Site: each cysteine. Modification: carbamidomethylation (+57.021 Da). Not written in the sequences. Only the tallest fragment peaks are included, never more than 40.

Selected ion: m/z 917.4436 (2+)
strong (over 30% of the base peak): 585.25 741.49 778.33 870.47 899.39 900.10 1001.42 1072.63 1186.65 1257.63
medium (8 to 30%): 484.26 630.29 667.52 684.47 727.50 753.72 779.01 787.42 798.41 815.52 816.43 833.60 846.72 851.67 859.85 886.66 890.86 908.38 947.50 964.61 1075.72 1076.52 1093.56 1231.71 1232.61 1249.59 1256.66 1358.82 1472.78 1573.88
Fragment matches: y4 at 484.26, y5 +T at 585.25, y6 +V at 684.47, y7 +G at 741.49, y8 +E at 870.47, y9 +M at 1001.42, y10 +A at 1072.63, y11 +N at 1186.65, y12 +A at 1257.63, y13 +T at 1358.82, y14 +N at 1472.78, y15 +T at 1573.88, y15++ at 787.42, b8 at 833.60, b9 +M at 964.61, b10 +E at 1093.56, b12 +GV at 1249.59, y6-NH3 at 667.52, b6-H2O at 630.29, b8-H2O at 815.52, b8-NH3 at 816.43, b9-NH3 at 947.50, b10-H2O at 1075.72, b10-NH3 at 1076.52, b12-H2O at 1231.71, p-H2O++ at 908.38
Plausible peptides:
1. IFTNTANAMEGVTDDVK(+8.01) (confidence 0.99)
Elemental formula: C71[13C]6H124N18[15N]2O29S
Error: +1.1 ppm
Intensity explained: 70%
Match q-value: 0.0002
Precursor neutral mass: 1832.873 Da

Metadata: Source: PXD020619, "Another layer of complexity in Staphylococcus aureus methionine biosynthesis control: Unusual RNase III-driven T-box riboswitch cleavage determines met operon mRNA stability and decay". This sample is of Staphylococcus aureus subsp. aureus str. Newman origin. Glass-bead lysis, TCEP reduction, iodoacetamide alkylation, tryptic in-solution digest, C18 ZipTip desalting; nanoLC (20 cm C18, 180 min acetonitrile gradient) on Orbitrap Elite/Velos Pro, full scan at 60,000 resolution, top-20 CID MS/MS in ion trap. Proteolysis: trypsin. Fragmented using CID. Fragments were measured at unit resolution, so match them within 0.5 m/z.